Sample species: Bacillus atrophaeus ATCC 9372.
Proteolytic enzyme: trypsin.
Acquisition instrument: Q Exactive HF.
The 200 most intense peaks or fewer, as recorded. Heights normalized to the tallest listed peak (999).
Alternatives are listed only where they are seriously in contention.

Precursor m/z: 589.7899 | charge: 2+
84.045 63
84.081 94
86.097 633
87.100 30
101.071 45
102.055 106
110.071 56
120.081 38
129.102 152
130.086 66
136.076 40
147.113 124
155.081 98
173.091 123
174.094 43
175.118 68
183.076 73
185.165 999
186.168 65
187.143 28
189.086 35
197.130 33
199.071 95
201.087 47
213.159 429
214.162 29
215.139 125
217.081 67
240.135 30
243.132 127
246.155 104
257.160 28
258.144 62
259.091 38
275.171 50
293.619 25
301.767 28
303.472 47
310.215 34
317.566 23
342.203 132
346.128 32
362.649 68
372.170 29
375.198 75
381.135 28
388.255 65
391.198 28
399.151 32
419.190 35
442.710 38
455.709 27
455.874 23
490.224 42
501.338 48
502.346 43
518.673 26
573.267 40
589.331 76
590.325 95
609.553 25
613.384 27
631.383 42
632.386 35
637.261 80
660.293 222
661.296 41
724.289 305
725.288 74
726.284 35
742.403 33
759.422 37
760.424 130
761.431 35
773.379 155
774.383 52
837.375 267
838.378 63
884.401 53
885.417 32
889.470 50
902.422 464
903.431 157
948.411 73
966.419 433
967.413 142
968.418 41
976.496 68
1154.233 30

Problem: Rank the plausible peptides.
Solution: VIELSM(ox)DEAR
Chance of being right: 0.99
Alternative assignments: n/a

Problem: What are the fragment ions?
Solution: a2 185.17 | imm. L/I 86.10 | y8-CH4SO 902.42 | y8 966.42 | b2 213.16 | y6 724.29 | y7 837.38 | y6-CH4SO 660.29 | y8-CH4SO 13C 903.43 | y7-CH4SO 773.38 | b3 342.20 | int. IE 243.13 | int. IE-CO 215.14 | int. EA-CO 173.09 | imm. E 102.06 | y2 246.16 | y5 637.26 | y3 375.20 | y6 13C 725.29 | y8-H2O 948.41 | int. EA-H2O 183.08 | y6++ 362.65 | y1 175.12 | a2 13C 186.17 | imm. E-H2O 84.05 | y7 13C 838.38 | y7-CH4SO 13C 774.38 | int. EA 201.09 | y4 490.22 | y6-CH4SO 13C 661.30 | y7++ 419.19 | imm. L/I 13C 87.10 | b2 13C 214.16